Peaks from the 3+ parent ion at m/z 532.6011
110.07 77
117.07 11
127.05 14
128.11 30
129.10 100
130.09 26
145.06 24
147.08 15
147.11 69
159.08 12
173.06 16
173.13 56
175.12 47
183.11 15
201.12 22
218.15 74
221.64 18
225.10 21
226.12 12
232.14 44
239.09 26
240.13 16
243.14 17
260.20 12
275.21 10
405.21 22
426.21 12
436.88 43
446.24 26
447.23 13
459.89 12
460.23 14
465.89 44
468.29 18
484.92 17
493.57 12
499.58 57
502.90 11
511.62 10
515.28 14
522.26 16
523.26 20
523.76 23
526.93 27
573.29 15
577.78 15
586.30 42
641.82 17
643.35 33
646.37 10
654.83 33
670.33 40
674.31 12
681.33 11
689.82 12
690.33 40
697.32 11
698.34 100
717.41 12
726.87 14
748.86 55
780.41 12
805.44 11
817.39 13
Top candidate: VTSHQNRVGPDTER, near certain
Error: +0.2 ppm
Intensity explained: 39%
Bonds covered: 8 of 13
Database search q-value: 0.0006
Taxon: Homo sapiens
Precursor neutral mass: 1594.781 Da
Annotated peaks: {"698.34": "y12++", "110.07": "imm H", "499.58": "y13+++", "173.13": "a2", "748.86": "y13++", "175.12": "y1", "465.89": "y12+++", "436.88": "y11+++", "586.30": "y10++", "654.83": "y11++", "405.21": "y3", "201.12": "b2", "522.26": "y9++", "577.78": "y10-NH3++", "183.11": "b2-H2O", "674.31": "y6", "689.82": "y12-NH3++"}

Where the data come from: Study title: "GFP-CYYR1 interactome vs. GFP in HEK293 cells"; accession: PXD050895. This one is from Homo sapiens. Conditions of this sample: strain: HEK293; material: cell lysate; extract: GFP-Trap affinity pull-down. Digestion protease: trypsin. The peptide ions were fragmented by HCD; the mass spectrometer was Q Exactive HF-X.